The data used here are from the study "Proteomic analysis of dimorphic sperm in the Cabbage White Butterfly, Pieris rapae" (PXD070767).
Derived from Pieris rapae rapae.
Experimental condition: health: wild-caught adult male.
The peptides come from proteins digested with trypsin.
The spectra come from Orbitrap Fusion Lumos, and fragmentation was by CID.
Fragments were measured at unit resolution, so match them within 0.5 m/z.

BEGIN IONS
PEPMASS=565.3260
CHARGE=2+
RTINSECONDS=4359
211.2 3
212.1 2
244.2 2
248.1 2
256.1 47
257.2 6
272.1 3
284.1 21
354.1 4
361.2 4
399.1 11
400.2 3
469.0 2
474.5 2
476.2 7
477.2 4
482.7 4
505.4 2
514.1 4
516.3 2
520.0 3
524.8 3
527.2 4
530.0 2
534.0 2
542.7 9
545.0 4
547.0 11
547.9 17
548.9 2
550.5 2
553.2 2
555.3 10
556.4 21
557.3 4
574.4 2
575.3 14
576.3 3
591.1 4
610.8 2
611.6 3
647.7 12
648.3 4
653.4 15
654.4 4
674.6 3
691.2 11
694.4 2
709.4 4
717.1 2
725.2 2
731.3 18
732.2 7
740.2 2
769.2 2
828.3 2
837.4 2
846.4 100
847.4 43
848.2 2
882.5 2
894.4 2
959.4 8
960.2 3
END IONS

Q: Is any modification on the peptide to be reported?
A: Yes, the peptide carries carbamidomethylation on the N-terminus.

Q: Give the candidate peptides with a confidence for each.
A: (+57.02)-LIDGVVDLTK
Confidence: 85%
Close rivals: other - 15%

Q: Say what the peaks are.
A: 248.1 [y2] | 256.1 [a2] | 284.1 [b2] | 361.2 [y3] | 399.1 [b3] | 400.2 [b3 M+1] | 476.2 [y4] | 527.2 [a5] | 555.3 [b5] | 556.4 [precursor-H2O++] | 575.3 [y5] | 576.3 [y5 M+1] | 731.3 [y7] | 732.2 [y7 M+1] | 846.4 [y8] | 847.4 [y8 M+1] | 882.5 [b8] | 959.4 [y9] | 960.2 [y9 M+1]

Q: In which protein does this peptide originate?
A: Uncharacterized protein (PIBRA_LOCUS1244, A0A9P0SSG9, Pieris brassicae), residues 504 to 513 (not unique: other genes encoding it, 1).

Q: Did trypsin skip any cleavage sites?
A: No.

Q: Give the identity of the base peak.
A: m/z 846.4 is labelled y8, which refers to the last 8 residues (DGVVDLTK), charge 1+.